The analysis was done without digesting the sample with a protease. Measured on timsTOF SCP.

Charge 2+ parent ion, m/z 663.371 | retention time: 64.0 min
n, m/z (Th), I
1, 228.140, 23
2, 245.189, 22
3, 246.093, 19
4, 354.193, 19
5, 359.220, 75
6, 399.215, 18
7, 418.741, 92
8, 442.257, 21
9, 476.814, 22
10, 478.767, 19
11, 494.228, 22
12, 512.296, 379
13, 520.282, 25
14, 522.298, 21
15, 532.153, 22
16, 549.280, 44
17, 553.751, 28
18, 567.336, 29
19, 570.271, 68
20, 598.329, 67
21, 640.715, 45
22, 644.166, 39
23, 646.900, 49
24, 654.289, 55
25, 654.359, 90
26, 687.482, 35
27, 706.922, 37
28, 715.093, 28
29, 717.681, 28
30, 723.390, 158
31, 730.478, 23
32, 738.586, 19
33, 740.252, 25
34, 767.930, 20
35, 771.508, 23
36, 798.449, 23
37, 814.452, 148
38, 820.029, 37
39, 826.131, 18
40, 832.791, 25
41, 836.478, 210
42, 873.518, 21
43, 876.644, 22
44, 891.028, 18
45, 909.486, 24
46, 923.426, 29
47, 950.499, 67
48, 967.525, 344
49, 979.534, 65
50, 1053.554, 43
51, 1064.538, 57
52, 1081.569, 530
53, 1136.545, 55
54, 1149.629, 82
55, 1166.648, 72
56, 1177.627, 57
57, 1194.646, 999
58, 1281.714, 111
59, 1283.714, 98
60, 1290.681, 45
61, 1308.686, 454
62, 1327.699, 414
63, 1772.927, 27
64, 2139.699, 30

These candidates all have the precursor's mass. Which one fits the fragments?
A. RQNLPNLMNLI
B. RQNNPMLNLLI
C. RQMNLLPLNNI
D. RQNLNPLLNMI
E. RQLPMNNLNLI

Choose A, RQNLPNLMNLI. b and y ions matched to peaks: 10 for A, 4 for B, 1 for C, 7 for D and 5 for E.

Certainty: high, 99%
Matched peaks: y(2) 245.19; y(7) 814.45; b(3) 399.22; b(4) 512.30; b(6) 723.39; b(7) 836.48; b(7) 2+ 418.74; b(8) 967.53; b(9) 1081.57; b(10) 1194.65; b(8)-NH3 950.50; b(9)-NH3 1064.54; b(10)-NH3 1177.63; a(9) 1053.55; a(10) 1166.65; prec-H2O 2+ 654.36; internal-MN 246.09; internal-PNLMN 570.27